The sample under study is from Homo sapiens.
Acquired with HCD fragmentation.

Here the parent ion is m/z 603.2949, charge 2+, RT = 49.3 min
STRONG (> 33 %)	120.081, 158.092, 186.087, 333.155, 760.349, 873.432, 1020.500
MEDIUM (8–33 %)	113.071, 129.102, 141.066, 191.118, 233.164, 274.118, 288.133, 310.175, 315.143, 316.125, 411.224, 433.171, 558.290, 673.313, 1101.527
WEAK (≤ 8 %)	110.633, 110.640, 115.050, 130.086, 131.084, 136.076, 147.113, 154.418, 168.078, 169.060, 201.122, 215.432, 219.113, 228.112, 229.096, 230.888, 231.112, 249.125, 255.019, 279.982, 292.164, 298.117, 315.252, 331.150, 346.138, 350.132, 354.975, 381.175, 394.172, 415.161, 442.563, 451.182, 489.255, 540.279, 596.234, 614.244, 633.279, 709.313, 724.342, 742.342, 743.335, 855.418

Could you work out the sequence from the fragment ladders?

The precursor ion (m/z 603.2949, charge 2+) has a neutral mass of 1204.575 Da.

Series: y; read from: C-terminus; start: water plus a proton (19.018):
y1 147.113: +128.095 = K
y2 310.175: +163.062 = Y
y3 411.224: +101.049 = T
y4 558.290: +147.066 = F
y5 673.313: +115.023 = D
y6 760.349: +87.036 = S
y7 873.432: +113.083 = L/I
y8 1020.500: +147.068 = F
Gap from the last y ion to MH+: 185.08 = possibly A + N, or G + Q (order not shown)

Take a proton (1.007) as the start and read the b series from the N-terminus:
b2 186.087: +185.080 = possibly A + N, or G + Q (order not shown)
b3 333.155: +147.068 = F

Combined: [185.080]FLSDFTYK. These steps give only the mass of each gap. Leu and Ile weigh the same, so both are written L.

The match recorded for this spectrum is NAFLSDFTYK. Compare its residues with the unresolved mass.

NA accounts for the 185.080 gap (calc. 185.080).
Peptide mass: 1204.576 Da (calculated).

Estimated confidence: 0.99
Fragment assignments: 147.11: y(1)+, 310.18: y(2)+, 411.22: y(3)+, 558.29: y(4)+, 673.31: y(5)+, 760.35: y(6)+, 873.43: y(7)+, 1020.50: y(8)+, 186.09: b(2)+, 333.16: b(3)+, 129.10: y(1)-H2O+, 130.09: y(1)-NH3+, 292.16: y(2)-H2O+, 540.28: y(4)-H2O+, 742.34: y(6)-H2O+, 855.42: y(7)-H2O+, 168.08: b(2)-H2O+, 169.06: b(2)-NH3+, 315.14: b(3)-H2O+, 316.13: b(3)-NH3+, 158.09: a(2)+, 191.12: int AF-CO, 201.12: int LS, 219.11: int AF, 231.11: int FT-H2O, 249.13: int FT, 350.13: int SDF, 451.18: int SDFT, 120.08: imm F, 136.08: imm Y